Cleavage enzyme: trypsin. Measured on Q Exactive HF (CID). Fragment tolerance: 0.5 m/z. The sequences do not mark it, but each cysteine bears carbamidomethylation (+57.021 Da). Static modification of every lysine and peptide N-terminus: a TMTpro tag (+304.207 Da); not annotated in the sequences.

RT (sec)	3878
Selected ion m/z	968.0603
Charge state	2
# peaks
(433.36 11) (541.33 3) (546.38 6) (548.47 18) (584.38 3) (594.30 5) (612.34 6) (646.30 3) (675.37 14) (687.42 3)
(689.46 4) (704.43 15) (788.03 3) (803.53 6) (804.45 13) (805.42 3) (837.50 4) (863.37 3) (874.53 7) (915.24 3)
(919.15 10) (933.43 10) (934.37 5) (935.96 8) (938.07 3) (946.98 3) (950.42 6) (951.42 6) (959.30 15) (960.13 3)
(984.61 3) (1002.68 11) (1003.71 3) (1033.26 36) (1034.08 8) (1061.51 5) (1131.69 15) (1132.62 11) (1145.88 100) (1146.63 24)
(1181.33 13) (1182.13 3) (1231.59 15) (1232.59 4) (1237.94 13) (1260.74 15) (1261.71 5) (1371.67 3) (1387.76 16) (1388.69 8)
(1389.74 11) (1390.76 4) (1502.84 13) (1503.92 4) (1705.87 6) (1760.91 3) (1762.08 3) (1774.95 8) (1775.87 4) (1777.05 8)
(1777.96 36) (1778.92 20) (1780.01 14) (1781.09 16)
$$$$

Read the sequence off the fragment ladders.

Converting the precursor at m/z 968.0603 (2+) to neutral mass gives 1934.106 Da.

y series read C-terminus first; origin at water plus a proton (19.018):
y2 548.47: +529.45 = a gap consistent with K(+304.21) + P
y3 704.43: +155.96 = R
y4 803.53: +99.10 = V
y5 874.53: +71.00 = A
y6 1002.68: +128.15 = Q
y7 1131.69: +129.01 = E
y8 1260.74: +129.05 = E
y9 1389.74: +129.00 = E
y10 1502.84: +113.10 = L/I
Interval from the last y ion to the full peptide (MH+): 432.27 = Q with the terminal +304.21

b series (read from the N-terminus; start 1.007, a proton):
b2 546.38: +545.37 = a gap consistent with L/I + Q, after taking off the terminal +304.21
b3 675.37: +128.99 = E
b4 804.45: +129.08 = E
b5 933.43: +128.98 = E
b6 1061.51: +128.08 = Q
b7 1132.62: +71.11 = A
b8 1231.59: +98.97 = V
b9 1387.76: +156.17 = R
Remaining mass between the last b ion and MH+ - H2O: 529.34 = a gap consistent with K(+304.21) + P

Sequence with mass gaps: QLEEEQAVR(529.45 Da). L = Leu or Ile.

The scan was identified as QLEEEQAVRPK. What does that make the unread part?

529.45: PK[TMTpro], 529.355 by calculation
Peptide mass: 1934.108 Da (calculated).

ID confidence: 0.99
Annotated peaks:
y2 +PK	548.47
y3 +R	704.43
y4 +V	803.53
y5 +A	874.53
y6 +Q	1002.68
y7 +E	1131.69
y8 +E	1260.74
y9 +E	1389.74
y10 +L	1502.84
b2 +QL	546.38
b3 +E	675.37
b4 +E	804.45
b5 +E	933.43
b6 +Q	1061.51
b7 +A	1132.62
b8 +V	1231.59
b9 +R	1387.76
y3-NH3	687.42
y6-H2O	984.61
y9-H2O	1371.67
b1 or y1-H2O	433.36
prec-H2O 2+	959.30
b4 M+1	805.42
b5 M+1	934.37
y6 M+1	1003.71
b8 M+1	1232.59
y8 M+1	1261.71
b9 M+1	1388.69
y9 M+1	1390.76
y10 M+1	1503.92